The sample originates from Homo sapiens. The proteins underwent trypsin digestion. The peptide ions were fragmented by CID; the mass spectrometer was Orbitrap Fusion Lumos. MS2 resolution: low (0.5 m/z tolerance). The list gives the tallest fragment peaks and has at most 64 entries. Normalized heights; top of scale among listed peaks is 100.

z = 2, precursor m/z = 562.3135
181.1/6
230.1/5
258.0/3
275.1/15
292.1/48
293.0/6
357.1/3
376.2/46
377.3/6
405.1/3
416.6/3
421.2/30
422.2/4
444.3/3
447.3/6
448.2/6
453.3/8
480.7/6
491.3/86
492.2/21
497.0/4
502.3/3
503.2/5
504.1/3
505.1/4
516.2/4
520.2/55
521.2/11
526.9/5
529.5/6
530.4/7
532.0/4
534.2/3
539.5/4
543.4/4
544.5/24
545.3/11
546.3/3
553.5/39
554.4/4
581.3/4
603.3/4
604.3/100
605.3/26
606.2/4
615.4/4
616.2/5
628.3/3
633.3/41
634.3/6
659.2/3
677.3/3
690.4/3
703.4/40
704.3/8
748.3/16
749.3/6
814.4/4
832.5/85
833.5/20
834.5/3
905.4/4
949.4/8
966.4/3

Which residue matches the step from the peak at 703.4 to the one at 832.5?
The separation is 129.1, consistent with glutamate (E) at residue mass 129.0.

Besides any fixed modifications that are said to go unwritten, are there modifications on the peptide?
Yes. To be listed: a TMT 6/10/11-plex tag on K7.

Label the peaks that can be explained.
604.3 is y3, 491.3 is y2, 832.5 is y5, 520.2 is b4, 292.1 is b2, 376.2 is y1, 633.3 is b5, 703.4 is y4, 553.5 is parent-H2O++, 421.2 is b3, 605.3 is y3 13C, 492.2 is y2 13C, 833.5 is y5 13C, 748.3 is b6, 275.1 is b2-NH3, 521.2 is b4 13C, 704.3 is y4 13C, 377.3 is y1 13C, 749.3 is b6 13C, 634.3 is b5 13C, 503.2 is b4-NH3, 616.2 is b5-NH3, 615.4 is b5-H2O, 814.4 is y5-H2O, 422.2 is b3 13C

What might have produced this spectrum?
1. YQEVLDK(+229.16) | almost certain

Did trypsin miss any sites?
No.

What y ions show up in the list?
y1, y2, y3, y4 and y5.